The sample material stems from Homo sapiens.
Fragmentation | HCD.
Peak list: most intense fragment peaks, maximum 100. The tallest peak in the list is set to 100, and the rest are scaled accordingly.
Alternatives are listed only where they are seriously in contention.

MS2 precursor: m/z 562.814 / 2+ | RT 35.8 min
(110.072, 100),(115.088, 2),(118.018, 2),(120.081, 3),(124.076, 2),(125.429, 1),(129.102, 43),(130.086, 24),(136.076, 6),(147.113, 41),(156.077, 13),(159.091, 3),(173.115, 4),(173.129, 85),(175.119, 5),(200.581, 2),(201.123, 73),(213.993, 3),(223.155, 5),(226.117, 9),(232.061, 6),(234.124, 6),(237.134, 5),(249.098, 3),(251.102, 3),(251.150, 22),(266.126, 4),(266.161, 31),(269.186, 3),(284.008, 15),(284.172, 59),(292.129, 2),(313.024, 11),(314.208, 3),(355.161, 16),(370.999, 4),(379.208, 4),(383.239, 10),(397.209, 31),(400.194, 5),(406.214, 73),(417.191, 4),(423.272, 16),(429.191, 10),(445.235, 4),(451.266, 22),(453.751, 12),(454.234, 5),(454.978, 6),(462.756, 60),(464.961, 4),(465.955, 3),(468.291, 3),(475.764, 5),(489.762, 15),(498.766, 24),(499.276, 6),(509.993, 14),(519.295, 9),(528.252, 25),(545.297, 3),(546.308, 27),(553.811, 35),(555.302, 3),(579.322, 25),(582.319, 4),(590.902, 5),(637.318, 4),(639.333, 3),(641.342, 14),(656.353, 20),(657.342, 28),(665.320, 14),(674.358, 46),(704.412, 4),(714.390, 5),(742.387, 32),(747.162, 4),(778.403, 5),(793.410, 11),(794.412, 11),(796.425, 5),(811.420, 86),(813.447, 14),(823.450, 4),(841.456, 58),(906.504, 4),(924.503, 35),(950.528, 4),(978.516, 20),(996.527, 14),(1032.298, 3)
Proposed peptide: SLLHQYVHK
Posterior probability: 99%
Mods: none | Formula: C52H81N15O13 | Share of listed intensity explained: 73% | Cleavages seen: 8 of 8
What each peak is: 110.072 = imm. H, 129.102 = y1-18, 130.086 = y1-17, 136.076 = imm. Y, 147.113 = y1, 173.129 = a2, 201.123 = b2, 223.155 = internal LH-28, 237.134 = internal VH, 251.150 = internal LH, 266.126 = internal HQ, 266.161 = y2-18, 284.172 = y2, 292.129 = internal QY, 314.208 = b3, 379.208 = internal LHQ, 383.239 = y3, 400.194 = internal YVH, 406.214 = y6^2, 423.272 = a4, 429.191 = internal HQY, 451.266 = b4, 462.756 = y7^2, 489.762 = b8^2, 519.295 = y8^2, 528.252 = internal HQYV, 546.308 = y4, 553.811 = precursor-18^2, 579.322 = b5, 674.358 = y5, 714.390 = a6, 742.387 = b6, 811.420 = y6, 823.450 = b7-18, 841.456 = b7, 924.503 = y7, 978.516 = b8